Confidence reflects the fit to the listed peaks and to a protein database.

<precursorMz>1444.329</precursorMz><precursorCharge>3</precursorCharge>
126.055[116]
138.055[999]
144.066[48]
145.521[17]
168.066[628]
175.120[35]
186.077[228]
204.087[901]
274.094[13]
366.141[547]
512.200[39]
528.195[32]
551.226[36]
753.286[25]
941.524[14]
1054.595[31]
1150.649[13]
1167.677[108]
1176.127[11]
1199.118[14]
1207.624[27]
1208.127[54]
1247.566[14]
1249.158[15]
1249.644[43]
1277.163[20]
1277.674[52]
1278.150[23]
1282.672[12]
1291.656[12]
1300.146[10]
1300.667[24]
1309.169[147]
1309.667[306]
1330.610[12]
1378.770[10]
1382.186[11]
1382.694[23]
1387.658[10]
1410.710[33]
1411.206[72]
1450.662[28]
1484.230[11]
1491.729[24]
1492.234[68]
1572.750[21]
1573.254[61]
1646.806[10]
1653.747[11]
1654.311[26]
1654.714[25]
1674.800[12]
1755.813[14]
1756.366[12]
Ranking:
* KIESINQQLLPLGNISDNM[+15.9949]DR, glycosylated (about 1915 Da of glycan, composition uncertain), taking the precursor as the M+2 isotope peak 90%
Observed mass: 4329.965 Da
Interpreted peaks:
ion	m/z
y1	175.120
y4	551.226
y6	753.286
y11	1247.566
b9	1054.595
b10	1167.677
b10-17	1150.649
oxonium HexNAc fragment	138.055
oxonium HexNAc fragment	144.066
oxonium HexNAc-2H2O	168.066
oxonium HexNAc-H2O	186.077
oxonium HexNAc	204.087
oxonium HexHexNAc	366.141
oxonium HexHexNAcFuc	512.200
oxonium Hex2HexNAc	528.195
Y0^2+	1207.624
Y1^2+	1309.169
Y1+Fuc^2+	1382.186
Y2^2+	1410.710
Y3^2+	1491.729
Y4^2+	1572.750
Y0^2+ isotope	1208.127
Y1^2+ isotope	1309.667
Y1+Fuc^2+ isotope	1382.694
Y2^2+ isotope	1411.206
Y3^2+ isotope	1492.234
Y4^2+ isotope	1573.254

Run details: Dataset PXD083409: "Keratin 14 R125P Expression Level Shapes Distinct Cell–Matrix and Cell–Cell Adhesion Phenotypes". Organism of origin: Homo sapiens. Conditions of this sample: material: integrin adhesion complexes from keratinocytes; time: 72 h culture; extract: DTBP-crosslinked integrin adhesion complex isolation, in-gel trypsin digestion. Enzyme used for proteolysis: trypsin. Measurements were performed with Q Exactive HF as the instrument.